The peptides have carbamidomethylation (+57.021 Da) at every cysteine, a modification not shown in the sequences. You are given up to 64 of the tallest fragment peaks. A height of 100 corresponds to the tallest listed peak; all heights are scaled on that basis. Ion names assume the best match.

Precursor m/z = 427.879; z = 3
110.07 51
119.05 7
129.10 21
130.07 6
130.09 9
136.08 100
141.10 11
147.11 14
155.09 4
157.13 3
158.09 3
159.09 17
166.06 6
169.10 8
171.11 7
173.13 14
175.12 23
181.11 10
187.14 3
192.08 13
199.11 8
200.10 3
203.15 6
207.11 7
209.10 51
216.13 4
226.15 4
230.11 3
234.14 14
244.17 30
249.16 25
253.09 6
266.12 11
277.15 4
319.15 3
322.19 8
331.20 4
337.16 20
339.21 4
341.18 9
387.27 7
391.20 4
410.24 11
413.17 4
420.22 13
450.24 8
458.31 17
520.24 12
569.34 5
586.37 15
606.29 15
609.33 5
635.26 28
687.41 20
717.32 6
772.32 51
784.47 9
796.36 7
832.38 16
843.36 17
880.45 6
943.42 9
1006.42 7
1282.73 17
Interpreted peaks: {"y1 +K": 147.11, "y2 +S": 234.14, "y3 +W": 420.22, "y5 +GE": 606.29, "y7 +PE": 832.38, "b3 +IAH": 322.19, "b4 +Q": 450.24, "y1-H2O": 129.10, "y1-NH3": 130.09, "y2-H2O": 216.13, "y6-H2O": 717.32, "y8-NH3": 943.42, "a2": 157.13, "int. AHQ": 337.16, "int. PEGE": 413.17, "Imm-H": 110.07, "Imm-W": 159.09}
Plausible peptides:
1. IAHQPEGEWSK - confident
Mods: none; Matched intensity: 27%; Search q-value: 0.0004; Measured neutral mass: 1280.615 Da; Order taken from the database: I1-H3, P5-E6, G7-E8

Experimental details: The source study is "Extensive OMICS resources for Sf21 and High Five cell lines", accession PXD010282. The study covers Spodoptera frugiperda and Trichoplusia ni. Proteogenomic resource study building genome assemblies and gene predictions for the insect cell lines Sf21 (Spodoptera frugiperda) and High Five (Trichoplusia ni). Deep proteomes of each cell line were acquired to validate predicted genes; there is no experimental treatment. Sample details: strain: Sf21; material: cells; extract: tryptic peptides, high pH reversed-phase prefractionated; method: MaxQuant Andromeda peak list, HCD FTMS. Proteolytic enzyme: trypsin. Multiply charged fragments may be listed at their singly charged m/z, since the data were charge-deconvoluted.